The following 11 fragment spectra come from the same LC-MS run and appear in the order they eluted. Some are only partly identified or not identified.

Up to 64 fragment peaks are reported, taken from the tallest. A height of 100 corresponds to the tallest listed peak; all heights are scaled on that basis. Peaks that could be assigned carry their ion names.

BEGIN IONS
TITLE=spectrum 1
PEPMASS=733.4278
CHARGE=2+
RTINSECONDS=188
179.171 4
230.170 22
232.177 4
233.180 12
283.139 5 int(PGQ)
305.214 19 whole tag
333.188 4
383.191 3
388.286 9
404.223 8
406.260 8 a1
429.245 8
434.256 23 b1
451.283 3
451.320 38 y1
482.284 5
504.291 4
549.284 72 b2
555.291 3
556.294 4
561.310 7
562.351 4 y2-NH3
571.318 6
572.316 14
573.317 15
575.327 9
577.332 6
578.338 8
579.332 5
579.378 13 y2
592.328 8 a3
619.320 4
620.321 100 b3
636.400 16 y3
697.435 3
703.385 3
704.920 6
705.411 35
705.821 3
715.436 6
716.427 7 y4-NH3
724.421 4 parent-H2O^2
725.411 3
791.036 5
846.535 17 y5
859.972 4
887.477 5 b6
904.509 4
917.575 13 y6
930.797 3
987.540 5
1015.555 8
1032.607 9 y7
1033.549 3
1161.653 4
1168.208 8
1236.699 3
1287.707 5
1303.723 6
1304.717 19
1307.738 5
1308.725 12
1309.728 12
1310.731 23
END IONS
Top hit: (tmtpro)-EDALPGQK(tmtpro)
Probability: 0.99
Close rivals: nothing close
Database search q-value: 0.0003

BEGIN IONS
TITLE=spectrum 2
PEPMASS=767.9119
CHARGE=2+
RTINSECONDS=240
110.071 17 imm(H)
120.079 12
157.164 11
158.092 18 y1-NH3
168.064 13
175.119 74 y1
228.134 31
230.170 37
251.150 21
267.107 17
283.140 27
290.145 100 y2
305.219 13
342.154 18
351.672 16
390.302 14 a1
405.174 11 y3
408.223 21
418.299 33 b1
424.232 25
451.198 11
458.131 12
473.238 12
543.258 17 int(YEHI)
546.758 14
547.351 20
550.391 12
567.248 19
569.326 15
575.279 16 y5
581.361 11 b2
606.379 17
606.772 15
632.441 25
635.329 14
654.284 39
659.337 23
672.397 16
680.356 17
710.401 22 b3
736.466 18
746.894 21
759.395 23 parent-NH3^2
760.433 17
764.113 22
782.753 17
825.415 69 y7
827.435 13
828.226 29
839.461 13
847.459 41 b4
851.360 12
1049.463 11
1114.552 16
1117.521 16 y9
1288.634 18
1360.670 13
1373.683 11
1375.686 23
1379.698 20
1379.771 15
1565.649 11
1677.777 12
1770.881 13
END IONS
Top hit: (tmtpro)-LYEHIVADDR
Probability: 0.99
Close rivals: nothing close
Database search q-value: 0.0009

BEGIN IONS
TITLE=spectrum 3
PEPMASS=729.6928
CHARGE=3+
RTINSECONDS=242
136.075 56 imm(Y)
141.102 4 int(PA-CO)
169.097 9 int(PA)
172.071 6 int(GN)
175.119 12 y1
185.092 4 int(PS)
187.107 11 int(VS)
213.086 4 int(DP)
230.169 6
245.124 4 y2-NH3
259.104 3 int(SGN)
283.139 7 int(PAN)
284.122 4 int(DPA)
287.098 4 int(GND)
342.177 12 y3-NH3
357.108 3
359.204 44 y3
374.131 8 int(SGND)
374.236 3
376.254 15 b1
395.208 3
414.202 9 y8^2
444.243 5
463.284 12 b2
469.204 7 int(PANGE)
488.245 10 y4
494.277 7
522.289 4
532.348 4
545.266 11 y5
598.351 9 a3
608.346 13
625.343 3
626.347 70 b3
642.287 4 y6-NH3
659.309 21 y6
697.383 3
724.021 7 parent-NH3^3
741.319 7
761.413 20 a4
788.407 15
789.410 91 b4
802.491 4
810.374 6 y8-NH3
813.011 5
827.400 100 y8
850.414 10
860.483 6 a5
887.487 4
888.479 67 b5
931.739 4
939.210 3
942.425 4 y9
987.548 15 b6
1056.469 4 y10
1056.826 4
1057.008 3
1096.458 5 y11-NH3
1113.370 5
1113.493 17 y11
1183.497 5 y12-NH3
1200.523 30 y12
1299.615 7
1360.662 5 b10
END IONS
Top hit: (tmtpro)-ASYYVVSGNDPANGEPSR
Probability: 0.99
Close rivals: nothing close
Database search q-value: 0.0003

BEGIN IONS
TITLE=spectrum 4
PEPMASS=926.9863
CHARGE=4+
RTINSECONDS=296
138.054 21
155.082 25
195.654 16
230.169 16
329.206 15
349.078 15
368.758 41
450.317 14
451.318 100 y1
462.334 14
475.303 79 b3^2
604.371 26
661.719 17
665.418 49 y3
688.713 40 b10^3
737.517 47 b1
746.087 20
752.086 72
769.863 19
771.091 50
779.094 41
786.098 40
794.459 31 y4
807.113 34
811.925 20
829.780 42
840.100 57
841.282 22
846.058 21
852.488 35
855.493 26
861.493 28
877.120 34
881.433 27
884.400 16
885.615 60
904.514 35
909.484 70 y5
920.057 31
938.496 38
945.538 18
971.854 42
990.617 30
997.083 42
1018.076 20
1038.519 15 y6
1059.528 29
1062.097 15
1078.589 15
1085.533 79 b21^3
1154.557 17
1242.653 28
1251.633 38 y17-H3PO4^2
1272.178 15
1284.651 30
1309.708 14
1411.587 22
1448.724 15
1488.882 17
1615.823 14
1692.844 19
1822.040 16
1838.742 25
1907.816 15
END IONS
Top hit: (tmtpro)-K(tmtpro)PDGVK(tmtpro)ES(ph)TESSNTTIEDEDVK(tmtpro)
Probability: 0.20
Close rivals: (tmtpro)-K(tmtpro)PDGVK(tmtpro)ESTES(ph)SNTTIEDEDVK(tmtpro), 0.15; (tmtpro)-K(tmtpro)PDGVK(tmtpro)ESTESS(ph)NTTIEDEDVK(tmtpro), 0.15; (tmtpro)-K(tmtpro)PDGVK(tmtpro)EST(ph)ESSNTTIEDEDVK(tmtpro), 0.10; something else, 0.40
Localization is not certain.

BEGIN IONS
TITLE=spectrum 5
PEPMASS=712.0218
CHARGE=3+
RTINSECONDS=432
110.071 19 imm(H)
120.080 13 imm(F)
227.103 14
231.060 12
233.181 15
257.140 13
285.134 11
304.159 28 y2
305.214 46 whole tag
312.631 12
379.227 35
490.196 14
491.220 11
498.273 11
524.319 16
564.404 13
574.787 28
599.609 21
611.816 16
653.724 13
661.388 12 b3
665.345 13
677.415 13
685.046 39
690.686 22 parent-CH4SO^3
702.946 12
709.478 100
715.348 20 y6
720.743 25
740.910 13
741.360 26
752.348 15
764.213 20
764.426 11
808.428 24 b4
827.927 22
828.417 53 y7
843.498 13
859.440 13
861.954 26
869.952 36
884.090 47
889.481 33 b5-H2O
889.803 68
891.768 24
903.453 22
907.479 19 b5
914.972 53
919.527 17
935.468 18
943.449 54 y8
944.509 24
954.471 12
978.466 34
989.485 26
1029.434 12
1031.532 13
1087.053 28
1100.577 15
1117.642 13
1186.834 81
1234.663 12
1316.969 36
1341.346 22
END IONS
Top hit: (tmtpro)-INEM(ox)VHFDLPGQEER
Probability: 0.99
Close rivals: nothing close
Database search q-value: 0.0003

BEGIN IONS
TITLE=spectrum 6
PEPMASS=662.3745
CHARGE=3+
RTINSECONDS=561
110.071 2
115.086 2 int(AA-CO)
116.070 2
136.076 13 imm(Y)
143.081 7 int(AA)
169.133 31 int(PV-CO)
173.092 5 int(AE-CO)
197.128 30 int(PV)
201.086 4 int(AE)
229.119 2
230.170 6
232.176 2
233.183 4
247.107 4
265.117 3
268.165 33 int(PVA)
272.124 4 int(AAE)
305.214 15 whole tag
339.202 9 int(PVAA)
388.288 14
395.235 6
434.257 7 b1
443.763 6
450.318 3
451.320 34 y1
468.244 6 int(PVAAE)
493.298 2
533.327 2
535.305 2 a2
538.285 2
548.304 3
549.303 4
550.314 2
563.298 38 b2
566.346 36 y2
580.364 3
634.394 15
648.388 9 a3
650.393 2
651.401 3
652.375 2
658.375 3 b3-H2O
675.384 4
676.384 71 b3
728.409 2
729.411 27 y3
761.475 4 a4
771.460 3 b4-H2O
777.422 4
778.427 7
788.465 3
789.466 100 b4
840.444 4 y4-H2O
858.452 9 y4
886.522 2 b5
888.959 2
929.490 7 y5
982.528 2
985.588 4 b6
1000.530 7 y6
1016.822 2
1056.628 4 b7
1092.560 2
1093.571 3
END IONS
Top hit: (tmtpro)-EEIIPVAAEYDK(tmtpro)
Probability: 0.99
Close rivals: nothing close
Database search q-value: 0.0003

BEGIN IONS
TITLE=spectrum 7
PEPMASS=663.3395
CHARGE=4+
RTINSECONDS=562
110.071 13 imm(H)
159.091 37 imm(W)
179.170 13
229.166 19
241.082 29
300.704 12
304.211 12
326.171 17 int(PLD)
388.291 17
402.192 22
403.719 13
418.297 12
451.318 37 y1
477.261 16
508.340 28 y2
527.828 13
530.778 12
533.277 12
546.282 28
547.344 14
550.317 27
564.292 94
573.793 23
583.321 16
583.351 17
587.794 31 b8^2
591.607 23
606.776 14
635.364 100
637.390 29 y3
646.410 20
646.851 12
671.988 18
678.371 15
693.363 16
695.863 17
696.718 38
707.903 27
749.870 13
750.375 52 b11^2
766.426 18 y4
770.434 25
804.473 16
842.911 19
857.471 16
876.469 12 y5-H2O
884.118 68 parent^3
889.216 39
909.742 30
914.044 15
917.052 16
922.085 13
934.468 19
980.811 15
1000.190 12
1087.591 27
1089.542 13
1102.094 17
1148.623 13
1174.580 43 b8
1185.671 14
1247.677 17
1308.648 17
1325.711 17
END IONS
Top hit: (tmtpro)-FGNDGLHEPLDWAQEEGK(tmtpro)
Probability: 0.90
Close rivals: nothing close
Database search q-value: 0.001

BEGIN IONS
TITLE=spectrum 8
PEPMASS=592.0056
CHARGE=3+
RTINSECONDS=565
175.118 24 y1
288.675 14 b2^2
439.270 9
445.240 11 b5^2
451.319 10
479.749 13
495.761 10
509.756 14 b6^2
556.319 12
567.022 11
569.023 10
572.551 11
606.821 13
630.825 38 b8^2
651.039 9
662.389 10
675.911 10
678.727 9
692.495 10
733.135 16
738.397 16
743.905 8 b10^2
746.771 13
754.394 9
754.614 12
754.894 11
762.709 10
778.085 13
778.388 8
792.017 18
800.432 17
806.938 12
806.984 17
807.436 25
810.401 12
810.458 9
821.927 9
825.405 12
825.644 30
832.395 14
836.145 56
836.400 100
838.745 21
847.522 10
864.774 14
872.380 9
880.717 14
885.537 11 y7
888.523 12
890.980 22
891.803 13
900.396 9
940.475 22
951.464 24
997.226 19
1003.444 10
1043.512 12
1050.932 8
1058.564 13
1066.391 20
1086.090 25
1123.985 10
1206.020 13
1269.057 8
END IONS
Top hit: (tmtpro)-RDPSEEIEILLR
Probability: 0.90
Close rivals: nothing close
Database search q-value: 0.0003

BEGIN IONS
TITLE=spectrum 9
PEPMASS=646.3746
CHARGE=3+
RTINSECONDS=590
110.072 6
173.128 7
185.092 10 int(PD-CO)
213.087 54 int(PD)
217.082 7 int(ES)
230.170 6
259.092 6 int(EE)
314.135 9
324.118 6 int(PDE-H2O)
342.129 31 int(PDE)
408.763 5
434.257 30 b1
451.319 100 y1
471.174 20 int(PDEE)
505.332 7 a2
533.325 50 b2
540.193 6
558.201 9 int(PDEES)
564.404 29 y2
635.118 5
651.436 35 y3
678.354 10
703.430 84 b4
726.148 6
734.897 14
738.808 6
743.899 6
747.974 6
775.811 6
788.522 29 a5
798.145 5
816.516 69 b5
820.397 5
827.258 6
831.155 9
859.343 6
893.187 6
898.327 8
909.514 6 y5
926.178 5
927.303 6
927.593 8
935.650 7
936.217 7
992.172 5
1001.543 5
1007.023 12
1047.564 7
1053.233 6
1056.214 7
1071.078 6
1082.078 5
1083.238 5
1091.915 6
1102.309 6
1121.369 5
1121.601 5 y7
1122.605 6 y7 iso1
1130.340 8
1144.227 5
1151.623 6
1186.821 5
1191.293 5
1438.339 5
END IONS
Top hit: (tmtpro)-EVLGLPDEESIK(tmtpro)
Probability: 0.99
Close rivals: nothing close
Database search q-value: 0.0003

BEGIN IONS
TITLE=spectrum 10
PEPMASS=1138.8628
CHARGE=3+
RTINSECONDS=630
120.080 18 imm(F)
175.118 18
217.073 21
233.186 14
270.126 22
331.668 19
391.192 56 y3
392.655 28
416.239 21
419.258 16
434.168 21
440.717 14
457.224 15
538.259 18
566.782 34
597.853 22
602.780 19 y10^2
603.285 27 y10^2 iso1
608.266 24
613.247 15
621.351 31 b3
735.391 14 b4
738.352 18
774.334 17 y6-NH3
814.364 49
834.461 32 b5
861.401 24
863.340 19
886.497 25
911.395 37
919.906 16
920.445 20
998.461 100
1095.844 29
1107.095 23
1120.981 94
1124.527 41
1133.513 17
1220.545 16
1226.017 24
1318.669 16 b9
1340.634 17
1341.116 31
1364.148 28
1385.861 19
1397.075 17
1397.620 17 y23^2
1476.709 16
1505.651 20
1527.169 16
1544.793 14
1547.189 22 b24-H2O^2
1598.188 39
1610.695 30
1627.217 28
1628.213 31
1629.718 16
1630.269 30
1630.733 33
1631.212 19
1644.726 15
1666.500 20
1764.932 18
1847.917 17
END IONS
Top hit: (tmtpro)-TNTNVNC(cam)PIEC(cam)FMPLDVQADREDSRE
Probability: 0.60
Close rivals: something else, 0.40

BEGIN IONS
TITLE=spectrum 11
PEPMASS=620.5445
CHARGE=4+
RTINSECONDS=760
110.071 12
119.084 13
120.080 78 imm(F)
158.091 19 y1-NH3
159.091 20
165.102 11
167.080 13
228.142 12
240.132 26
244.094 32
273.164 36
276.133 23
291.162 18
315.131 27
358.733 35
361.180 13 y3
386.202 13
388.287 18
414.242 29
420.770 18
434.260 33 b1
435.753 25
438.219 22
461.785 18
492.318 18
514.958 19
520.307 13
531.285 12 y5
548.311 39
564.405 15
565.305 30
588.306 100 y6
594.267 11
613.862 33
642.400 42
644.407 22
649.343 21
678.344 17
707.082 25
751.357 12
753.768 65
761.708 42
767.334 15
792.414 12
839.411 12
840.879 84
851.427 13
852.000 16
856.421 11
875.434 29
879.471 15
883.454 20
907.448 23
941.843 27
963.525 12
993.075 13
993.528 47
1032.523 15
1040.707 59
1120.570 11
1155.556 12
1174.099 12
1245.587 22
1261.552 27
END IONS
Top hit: (tmtpro)-EMQDAFQNAYM(ox)ELGGLGER
Probability: 0.50
Close rivals: (tmtpro)-EM(ox)QDAFQNAYMELGGLGER, 0.40
Localization is not certain.

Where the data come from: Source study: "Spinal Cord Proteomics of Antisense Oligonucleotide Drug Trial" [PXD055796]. Organism: Homo sapiens. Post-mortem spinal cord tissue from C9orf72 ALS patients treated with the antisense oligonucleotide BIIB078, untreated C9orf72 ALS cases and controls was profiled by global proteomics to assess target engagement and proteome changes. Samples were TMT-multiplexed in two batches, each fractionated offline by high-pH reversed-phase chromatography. Recorded for this sample: run type: fraction series; material: spinal cord tissue; extract: high-pH reversed-phase peptide fraction; fraction: 62. Protein cleavage by trypsin. Instrument: Orbitrap Astral; fragmentation: HCD.